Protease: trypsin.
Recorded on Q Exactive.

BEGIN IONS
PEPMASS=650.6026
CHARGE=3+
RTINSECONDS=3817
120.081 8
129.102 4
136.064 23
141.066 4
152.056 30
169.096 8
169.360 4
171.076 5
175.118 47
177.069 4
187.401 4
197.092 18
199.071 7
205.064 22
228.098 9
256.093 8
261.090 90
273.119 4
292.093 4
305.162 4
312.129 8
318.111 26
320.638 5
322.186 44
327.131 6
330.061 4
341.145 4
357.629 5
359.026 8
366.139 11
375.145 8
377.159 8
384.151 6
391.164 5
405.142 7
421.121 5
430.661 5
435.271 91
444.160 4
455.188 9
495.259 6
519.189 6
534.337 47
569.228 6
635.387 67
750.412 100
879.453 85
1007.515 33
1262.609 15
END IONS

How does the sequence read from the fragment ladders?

For precursor m/z 650.6026 and charge 3+: neutral mass 1948.786 Da.

y series, C-terminal residue first, counted from water plus a proton (19.018):
y1 175.118: +156.100 = R
y2 322.186: +147.068 = F
y3 435.271: +113.085 = L/I
y4 534.337: +99.066 = V
y5 635.387: +101.050 = T
y6 750.412: +115.025 = D
y7 879.453: +129.041 = E
y8 1007.515: +128.062 = Q
From the final y ion to the full peptide (MH+): 942.28 = an unassigned stretch

b ladder, read from the N-terminal end, beginning with a proton (1.007):
b2 261.090: +260.083 = a gap (could be E + M, in either order)
b3 318.111: +57.021 = G
b4 405.142: +87.031 = S
b? 519.189: +114.047 = a gap consistent with N, or G + G

From b 519.189, y 1007.515 and the neutral mass: 424.10 = an unassigned stretch

Putting the steps together: [260.083 Da]GS[114.047 Da][424.10 Da]QEDTVLFR. This is not a full sequence. Read L as L or I.

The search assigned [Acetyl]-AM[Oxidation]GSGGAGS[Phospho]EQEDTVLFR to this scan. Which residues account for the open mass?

- [Acetyl]-AM[Oxidation]: calculated 260.083, observed 260.083
- GG: calculated 114.043, observed 114.047
- AGS[Phospho]E: calculated 424.100, observed 424.10
Total: 1948.787 Da calculated, 1948.786 Da from the precursor.

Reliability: 99%
Assigned peaks:
| m/z | ion |
|---|---|
| 750.412 | y(6) |
| 435.271 | y(3) |
| 261.090 | b(2) |
| 879.453 | y(7) |
| 635.387 | y(5) |
| 175.118 | y(1) |
| 534.337 | y(4) |
| 322.186 | y(2) |
| 1007.515 | y(8) |
| 318.111 | b(3) |
| 205.064 | int M[Oxidation]G |
| 197.092 | b(2)-CH4SO |
| 1262.609 | y(11)-H3PO4 |
| 455.188 | b(6)-CH4SO |
| 120.081 | Imm-F |
| 405.142 | b(4) |
| 519.189 | b(6) |
| 495.259 | y(8)-H2O^2+ |
| 292.093 | int M[Oxidation]GS |
| 341.145 | b(4)-CH4SO |
| 177.069 | int M[Oxidation]G-CO |
| 273.119 | int SGGA |
| 305.162 | y(2)-NH3 |